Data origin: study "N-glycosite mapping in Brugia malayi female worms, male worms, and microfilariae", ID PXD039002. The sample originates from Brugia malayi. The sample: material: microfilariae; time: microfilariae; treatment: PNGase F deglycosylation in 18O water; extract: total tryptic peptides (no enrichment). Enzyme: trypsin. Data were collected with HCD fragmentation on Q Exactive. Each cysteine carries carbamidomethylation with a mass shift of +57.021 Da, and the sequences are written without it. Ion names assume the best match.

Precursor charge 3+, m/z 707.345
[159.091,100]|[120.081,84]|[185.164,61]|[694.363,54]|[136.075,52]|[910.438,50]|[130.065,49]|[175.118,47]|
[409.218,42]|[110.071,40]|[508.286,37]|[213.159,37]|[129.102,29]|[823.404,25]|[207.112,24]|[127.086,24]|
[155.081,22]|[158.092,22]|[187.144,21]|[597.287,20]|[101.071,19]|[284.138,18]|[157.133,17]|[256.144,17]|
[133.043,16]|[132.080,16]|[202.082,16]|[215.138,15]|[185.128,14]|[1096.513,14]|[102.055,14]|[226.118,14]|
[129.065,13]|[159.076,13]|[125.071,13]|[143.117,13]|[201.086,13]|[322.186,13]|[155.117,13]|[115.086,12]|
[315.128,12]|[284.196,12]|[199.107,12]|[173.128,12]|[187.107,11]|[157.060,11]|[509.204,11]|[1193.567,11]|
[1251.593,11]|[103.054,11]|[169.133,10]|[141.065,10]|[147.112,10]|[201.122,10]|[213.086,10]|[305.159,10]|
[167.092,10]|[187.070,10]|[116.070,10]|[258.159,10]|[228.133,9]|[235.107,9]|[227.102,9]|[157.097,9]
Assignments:
101.07,imm Q
102.06,imm E
120.08,imm F
127.09,int(GP-CO)
129.07,int(AG)
141.07,int(SA-H2O)
155.08,int(GP)
157.13,int(LA-CO)
158.09,y1-NH3
159.08,int(SA)
159.09,imm W
175.12,y1
185.13,int(LA)
185.16,a2
187.11,int(VS)
201.09,int(AE)
202.08,int(NS)
207.11,int(SF-CO)
213.16,b2
235.11,int(SF)
256.14,int(PW-CO)
284.14,int(PW)
284.20,b3
305.16,y2-NH3
315.13,int(AEN)
322.19,y2
409.22,y3
508.29,y4
597.29,y9++
694.36,y5
823.40,y6
910.44,y7
1096.51,y8
1193.57,y9
Proposed peptide: VLAENSAGQGPWSEWVSFR (99%)
Mods: none; Formula: C96H138N26O29; Share of listed intensity explained: 65%; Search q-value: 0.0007; Protein's organism: Brugia malayi; Observed mass: 2119.013 Da; Residues the ladder does not order: V1-L2, E4-G10